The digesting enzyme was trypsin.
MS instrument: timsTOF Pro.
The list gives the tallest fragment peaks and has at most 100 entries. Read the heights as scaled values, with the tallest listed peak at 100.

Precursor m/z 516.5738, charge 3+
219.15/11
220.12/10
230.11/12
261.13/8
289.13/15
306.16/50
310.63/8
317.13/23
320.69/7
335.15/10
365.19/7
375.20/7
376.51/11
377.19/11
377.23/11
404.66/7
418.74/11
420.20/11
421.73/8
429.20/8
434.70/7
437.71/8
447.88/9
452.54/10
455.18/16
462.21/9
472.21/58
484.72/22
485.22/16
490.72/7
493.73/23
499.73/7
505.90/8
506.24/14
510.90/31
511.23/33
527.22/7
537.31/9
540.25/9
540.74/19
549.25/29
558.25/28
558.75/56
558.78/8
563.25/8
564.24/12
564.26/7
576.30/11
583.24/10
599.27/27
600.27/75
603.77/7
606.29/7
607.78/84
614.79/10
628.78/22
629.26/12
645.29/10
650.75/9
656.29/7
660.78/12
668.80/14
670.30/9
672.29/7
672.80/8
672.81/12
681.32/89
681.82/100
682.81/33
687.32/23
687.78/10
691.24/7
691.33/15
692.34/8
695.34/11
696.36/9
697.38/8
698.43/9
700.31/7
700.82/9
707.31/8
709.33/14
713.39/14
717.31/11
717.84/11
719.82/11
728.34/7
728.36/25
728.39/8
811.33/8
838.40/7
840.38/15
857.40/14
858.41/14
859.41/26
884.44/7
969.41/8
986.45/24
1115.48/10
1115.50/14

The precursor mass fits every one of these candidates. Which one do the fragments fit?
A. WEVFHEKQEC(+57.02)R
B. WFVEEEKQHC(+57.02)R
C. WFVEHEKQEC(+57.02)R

B fits best. Matched b and y fragment ions: 4 for A, 12 for B and 7 for C.

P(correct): 99%
Fragment ions:
335.15 y_2
472.21 y_3
600.27 y_4
728.36 y_5
857.40 y_6
429.20 y_6^2
986.45 y_7
493.73 y_7^2
1115.48 y_8
558.25 y_8^2
607.78 y_9^2
681.32 y_10^2
455.18 y_3-17
583.24 y_4-17
840.38 y_6-17
420.20 y_6-18^2
969.41 y_7-17
484.72 y_7-18^2
485.22 y_7-17^2
549.25 y_8-18^2
599.27 y_9-17^2
672.81 y_10-17^2
306.16 a_2
510.90 prec-17^3
511.23 prec-17^3 13C
681.82 y_10^2 13C
858.41 y_6 13C